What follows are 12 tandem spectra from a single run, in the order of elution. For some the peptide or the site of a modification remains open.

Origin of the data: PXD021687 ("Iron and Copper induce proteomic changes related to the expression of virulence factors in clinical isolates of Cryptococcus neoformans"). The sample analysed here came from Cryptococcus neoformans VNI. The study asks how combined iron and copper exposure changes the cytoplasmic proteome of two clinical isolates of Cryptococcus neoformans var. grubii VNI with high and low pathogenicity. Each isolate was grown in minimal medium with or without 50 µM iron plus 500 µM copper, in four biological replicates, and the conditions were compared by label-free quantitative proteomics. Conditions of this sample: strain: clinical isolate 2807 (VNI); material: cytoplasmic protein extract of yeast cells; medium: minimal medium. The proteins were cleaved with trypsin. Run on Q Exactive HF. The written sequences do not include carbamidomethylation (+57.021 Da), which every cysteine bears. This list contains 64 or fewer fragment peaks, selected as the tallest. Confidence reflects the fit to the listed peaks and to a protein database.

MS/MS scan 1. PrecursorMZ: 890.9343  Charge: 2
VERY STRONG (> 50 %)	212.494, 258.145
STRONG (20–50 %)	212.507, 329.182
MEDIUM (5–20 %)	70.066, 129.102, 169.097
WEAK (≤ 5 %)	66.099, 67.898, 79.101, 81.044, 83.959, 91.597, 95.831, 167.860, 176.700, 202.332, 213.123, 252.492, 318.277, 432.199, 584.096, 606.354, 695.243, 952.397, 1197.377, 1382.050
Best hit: unassigned

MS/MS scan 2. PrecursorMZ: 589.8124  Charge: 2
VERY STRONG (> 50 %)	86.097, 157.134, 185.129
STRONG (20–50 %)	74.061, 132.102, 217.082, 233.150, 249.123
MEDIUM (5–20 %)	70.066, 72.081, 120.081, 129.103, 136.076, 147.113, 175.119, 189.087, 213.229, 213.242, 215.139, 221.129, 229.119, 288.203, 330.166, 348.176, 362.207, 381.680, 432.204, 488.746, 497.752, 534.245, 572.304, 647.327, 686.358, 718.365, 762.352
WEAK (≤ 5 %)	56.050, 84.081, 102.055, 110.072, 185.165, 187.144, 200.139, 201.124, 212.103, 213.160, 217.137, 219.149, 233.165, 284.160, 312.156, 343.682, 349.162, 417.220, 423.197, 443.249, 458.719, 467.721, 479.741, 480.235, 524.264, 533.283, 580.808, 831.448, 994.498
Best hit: unknown

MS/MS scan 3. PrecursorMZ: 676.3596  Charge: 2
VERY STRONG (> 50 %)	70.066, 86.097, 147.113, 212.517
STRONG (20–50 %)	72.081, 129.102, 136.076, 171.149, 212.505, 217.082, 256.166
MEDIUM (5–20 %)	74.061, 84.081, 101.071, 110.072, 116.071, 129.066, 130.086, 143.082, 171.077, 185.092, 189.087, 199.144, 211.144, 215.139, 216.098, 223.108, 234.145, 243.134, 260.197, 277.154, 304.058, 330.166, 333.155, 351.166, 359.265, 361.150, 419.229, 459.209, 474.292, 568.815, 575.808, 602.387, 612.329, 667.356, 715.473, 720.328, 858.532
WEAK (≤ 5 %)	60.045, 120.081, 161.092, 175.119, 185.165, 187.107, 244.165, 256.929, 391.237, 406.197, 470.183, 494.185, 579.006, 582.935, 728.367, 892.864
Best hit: unassigned

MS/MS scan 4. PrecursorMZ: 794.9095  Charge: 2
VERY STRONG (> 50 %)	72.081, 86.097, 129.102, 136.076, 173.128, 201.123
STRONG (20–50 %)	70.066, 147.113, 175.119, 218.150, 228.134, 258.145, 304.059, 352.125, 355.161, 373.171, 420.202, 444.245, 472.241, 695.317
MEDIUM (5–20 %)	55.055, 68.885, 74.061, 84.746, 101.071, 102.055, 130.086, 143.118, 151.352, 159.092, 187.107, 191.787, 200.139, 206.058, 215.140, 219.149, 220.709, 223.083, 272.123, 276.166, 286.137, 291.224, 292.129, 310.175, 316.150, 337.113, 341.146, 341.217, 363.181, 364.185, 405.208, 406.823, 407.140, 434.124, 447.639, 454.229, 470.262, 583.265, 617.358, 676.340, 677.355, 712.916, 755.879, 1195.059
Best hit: AGVLEKWEQSGWAK (likely, 80%)
Fragment annotation: 147.11 y1; 218.15 y2; 676.34 y6; 228.13 b3; 341.22 b4; 470.26 b5; 129.10 y1-H2O; 130.09 y1-NH3; 201.12 y2-NH3; 101.07 a2; 200.14 a3; 72.08 imm. V; 86.10 imm. L/I; 102.06 imm. E; 159.09 imm. W
Apparently also in the isolation window: SLGDVTVDM(+15.99)AYGGMR, 2+, precursor 794.36. Ions: 175.12 y1; 258.15 b3; 363.18 y3; 373.17 b4; 420.20 y4; 472.24 b5; 583.27 y5

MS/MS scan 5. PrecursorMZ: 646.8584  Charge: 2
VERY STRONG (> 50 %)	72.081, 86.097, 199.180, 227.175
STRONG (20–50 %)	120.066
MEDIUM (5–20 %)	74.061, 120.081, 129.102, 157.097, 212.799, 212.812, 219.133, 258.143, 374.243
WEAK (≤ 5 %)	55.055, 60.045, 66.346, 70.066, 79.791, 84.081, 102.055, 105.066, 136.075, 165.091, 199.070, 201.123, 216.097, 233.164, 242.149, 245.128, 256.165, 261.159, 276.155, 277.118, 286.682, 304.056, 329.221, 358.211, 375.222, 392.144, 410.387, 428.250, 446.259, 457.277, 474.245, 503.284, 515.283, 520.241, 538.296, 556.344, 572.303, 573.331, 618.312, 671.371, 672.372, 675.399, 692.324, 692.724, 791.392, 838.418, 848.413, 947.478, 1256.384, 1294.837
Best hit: not identified

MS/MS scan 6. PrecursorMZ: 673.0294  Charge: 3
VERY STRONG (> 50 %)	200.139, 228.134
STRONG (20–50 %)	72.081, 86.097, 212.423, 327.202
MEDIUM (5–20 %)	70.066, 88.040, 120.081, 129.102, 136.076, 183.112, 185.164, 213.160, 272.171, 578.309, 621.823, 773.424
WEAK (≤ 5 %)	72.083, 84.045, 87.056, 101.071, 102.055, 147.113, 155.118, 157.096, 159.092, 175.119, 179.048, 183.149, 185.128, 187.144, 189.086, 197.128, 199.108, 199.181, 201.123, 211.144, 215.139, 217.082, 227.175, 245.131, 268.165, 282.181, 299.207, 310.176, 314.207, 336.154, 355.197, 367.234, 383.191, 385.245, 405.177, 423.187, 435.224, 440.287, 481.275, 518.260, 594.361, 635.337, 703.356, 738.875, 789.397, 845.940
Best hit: no peptide assigned

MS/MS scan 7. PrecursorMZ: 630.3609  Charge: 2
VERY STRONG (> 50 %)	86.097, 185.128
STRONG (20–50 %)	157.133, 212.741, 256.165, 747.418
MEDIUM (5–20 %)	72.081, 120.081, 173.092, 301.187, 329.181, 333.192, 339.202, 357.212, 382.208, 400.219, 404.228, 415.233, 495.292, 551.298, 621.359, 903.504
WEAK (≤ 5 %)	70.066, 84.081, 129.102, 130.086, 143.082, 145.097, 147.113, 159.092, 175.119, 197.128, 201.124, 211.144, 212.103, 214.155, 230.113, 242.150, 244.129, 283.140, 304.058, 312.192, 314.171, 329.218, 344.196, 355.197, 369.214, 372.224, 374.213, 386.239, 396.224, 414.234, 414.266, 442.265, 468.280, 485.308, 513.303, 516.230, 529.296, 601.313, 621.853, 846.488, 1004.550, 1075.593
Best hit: no confident match

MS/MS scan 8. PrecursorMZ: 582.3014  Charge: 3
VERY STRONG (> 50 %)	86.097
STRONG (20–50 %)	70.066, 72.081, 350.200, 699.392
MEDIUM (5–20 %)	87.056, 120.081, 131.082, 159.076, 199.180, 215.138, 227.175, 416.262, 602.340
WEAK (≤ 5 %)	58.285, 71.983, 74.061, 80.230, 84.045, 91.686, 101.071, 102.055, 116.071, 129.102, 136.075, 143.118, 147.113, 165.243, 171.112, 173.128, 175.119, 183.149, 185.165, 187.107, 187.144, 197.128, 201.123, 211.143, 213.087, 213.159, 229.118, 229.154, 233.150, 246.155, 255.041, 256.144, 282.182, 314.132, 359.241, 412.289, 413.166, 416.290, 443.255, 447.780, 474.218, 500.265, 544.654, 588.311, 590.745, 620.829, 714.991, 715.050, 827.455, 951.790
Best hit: no reliable match

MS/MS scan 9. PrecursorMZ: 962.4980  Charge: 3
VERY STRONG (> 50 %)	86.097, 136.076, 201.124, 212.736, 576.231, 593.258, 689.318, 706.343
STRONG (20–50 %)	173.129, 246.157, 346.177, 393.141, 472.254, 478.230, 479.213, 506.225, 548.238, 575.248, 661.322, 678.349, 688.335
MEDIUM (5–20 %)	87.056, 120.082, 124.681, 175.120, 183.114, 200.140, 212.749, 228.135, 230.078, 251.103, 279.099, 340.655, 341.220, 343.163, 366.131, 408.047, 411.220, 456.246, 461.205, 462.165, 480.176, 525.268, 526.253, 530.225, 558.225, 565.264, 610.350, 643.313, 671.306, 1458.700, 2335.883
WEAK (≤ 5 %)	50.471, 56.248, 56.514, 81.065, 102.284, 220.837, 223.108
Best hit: LSYDNIPSVVFSHPTIGSIGLSEPEAR (probable, 90%)
Explained intensity: 75%
Backbone bonds with an ion: 8 of 26
Source protein: Glutathione reductase (CNAG_02399, J9VS68)
Species: Cryptococcus neoformans
Fragment annotation: 175.12 y1; 246.16 y2; 472.25 y4; 688.34 y6; 201.12 b2; 479.21 b4; 593.26 b5; 706.34 b6; 671.31 y6-NH3; 183.11 b2-H2O; 346.18 b3-H2O; 461.21 b4-H2O; 575.25 b5-H2O; 576.23 b5-NH3; 689.32 b6-NH3; 173.13 a2; 565.26 a5; 678.35 a6; 200.14 internal NI-CO; 223.11 internal SY-CO; 228.14 internal NI; 230.08 internal DN; 251.10 internal SY; 279.10 internal YD; 343.16 internal DNI; 366.13 internal SYD; 393.14 internal YDN; 456.25 internal PTIGS; 480.18 internal SYDN; 506.23 internal YDNI; 86.10 imm. L/I; 87.06 imm. N; 120.08 imm. F; 136.08 imm. Y

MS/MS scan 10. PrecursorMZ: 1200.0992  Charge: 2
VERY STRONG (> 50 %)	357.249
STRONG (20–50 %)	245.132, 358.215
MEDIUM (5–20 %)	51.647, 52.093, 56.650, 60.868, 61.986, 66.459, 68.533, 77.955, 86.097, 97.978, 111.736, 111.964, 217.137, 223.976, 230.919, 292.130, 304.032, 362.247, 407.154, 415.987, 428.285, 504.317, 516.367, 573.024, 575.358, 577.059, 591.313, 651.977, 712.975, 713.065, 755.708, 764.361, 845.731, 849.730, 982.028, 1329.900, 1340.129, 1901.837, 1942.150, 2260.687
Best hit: MLIYQDVLTGDEMLSDAFPIK (probable, 90%)
Explained intensity: 52%
Backbone bonds with an ion: 6 of 20
Source protein: Translationally-controlled tumor protein homolog (CNAG_06144, J9W2K7)
Species: Cryptococcus neoformans
Fragment annotation: 357.25 y3; 504.32 y4; 575.36 y5; 245.13 b2; 358.22 b3; 764.36 b6; 217.14 a2; 292.13 internal YQ; 407.15 internal YQD; 86.10 imm. L/I

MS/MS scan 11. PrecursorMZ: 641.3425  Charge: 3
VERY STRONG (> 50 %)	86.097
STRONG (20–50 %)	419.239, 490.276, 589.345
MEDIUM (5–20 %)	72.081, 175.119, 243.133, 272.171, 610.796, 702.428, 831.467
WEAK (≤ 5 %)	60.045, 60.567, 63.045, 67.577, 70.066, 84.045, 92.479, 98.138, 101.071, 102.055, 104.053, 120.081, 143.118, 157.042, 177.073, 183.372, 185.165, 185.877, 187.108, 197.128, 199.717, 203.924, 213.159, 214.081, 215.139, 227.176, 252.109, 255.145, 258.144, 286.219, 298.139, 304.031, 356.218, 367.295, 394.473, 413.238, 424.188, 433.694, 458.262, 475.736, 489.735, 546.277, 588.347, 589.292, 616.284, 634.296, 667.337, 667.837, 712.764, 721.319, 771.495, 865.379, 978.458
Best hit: unknown

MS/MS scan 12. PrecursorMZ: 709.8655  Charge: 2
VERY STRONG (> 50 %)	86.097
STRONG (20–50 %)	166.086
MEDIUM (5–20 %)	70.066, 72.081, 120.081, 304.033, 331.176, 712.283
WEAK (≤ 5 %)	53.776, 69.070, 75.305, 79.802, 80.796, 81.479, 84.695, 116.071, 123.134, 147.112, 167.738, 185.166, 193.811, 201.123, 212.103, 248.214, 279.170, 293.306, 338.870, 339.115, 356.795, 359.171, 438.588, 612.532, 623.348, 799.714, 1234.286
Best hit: no reliable match